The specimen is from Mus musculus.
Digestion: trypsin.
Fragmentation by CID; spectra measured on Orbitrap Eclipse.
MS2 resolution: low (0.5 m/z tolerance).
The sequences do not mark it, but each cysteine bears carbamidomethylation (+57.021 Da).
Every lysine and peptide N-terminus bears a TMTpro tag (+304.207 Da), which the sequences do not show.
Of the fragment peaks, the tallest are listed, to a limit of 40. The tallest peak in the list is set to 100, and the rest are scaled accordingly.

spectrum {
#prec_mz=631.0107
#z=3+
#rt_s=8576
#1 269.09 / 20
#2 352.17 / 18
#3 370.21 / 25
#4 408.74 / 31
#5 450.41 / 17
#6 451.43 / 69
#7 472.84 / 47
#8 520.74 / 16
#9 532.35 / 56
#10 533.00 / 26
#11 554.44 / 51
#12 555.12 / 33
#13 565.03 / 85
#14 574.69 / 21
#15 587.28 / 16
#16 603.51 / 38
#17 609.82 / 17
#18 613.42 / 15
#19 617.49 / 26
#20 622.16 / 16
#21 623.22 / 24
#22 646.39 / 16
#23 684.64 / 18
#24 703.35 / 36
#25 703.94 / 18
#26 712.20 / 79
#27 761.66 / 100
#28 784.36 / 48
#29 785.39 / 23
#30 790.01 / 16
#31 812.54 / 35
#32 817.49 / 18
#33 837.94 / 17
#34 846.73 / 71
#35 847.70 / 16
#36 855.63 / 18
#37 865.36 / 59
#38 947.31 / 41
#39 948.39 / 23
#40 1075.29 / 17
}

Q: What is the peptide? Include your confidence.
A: VLEGLQYPFAVTSY
ID confidence: 99%
Competing matches: none

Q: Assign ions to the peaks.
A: [(269.09, "y2"), (352.17, "y3-18 or b4^2+"), (370.21, "y3"), (554.44, "b7^2+"), (646.39, "b3"), (703.35, "b4"), (712.20, "b10^2+"), (761.66, "b11^2+"), (784.36, "y7"), (785.39, "y7 13C"), (846.73, "b13-18^2+"), (855.63, "b13^2+"), (947.31, "y8"), (948.39, "y8 13C"), (1075.29, "y9")]

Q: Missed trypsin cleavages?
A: It has none.